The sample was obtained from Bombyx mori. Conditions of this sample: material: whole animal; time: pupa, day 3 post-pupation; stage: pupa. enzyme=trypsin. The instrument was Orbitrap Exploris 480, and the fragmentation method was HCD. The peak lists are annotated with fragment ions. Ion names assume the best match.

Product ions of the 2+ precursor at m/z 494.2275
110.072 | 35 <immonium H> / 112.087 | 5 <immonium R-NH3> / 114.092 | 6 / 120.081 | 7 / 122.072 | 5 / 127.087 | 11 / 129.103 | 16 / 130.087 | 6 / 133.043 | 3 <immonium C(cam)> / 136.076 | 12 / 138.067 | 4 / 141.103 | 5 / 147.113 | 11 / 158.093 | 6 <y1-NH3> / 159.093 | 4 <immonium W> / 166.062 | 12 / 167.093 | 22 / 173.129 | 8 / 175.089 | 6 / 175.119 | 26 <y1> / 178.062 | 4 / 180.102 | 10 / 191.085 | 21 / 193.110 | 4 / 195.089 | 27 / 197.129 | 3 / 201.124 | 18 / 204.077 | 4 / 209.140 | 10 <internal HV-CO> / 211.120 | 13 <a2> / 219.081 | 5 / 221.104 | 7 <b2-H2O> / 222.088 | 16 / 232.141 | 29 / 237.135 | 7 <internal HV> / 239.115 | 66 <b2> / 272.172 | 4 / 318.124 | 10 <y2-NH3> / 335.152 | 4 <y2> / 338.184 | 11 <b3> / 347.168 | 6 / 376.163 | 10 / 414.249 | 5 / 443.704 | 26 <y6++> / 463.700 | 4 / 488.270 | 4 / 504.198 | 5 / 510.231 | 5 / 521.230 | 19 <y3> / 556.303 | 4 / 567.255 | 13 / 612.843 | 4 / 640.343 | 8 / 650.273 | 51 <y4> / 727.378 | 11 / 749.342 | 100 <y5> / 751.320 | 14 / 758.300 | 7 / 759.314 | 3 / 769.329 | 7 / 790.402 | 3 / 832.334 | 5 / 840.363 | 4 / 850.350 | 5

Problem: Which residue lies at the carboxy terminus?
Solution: Arginine, R.

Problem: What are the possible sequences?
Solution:
* THVEWC[Carbamidomethyl]R [firm]

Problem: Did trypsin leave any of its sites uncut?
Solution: It has none.

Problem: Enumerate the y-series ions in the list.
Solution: y1, y2, y3, y4, y5 and y6.

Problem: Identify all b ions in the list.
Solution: b2 and b3.